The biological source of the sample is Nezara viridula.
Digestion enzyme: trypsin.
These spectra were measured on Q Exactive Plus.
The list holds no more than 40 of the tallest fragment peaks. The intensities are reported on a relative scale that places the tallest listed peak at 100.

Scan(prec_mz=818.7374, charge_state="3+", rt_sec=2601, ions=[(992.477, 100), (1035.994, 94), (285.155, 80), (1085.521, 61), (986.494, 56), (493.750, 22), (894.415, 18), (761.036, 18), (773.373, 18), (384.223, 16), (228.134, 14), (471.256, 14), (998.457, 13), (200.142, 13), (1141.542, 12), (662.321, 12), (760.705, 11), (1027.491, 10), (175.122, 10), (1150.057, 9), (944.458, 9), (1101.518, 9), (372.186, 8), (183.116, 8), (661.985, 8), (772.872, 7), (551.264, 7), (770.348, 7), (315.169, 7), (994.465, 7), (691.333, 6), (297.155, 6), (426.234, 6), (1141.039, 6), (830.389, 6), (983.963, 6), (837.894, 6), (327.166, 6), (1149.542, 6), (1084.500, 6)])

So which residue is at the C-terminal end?
Arginine, i.e. R.

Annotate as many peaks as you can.
y1 175.12, int VQ 228.13, b3 285.16, b4 384.22, b5 471.26, y7^2 493.75, y8^2 551.26, y12^2 772.87, y5 773.37, y14^2 894.42, y16-17^2 983.96, y7 986.49, y16^2 992.48, y17-17^2 1027.49, y17^2 1035.99, y8-17 1084.50, y18^2 1085.52, y8 1101.52, y19-17^2 1141.04, y19-17^2+i 1141.54, y19^2 1149.54

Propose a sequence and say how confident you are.
- GVQVSPVNEC(+57.02)AVIN(+0.98)GRPWWER 0.99

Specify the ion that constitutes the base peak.
At m/z 992.477: y16^2, corresponding to the last 16 residues (PVNECAVINGRPWWER), charge 2+.

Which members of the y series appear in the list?
y1, y5, y7, y8, y12, y14, y16, y17, y18 and y19.

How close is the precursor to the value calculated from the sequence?
Taking 818.7376 as the calculated m/z, the error equals -0.3 ppm.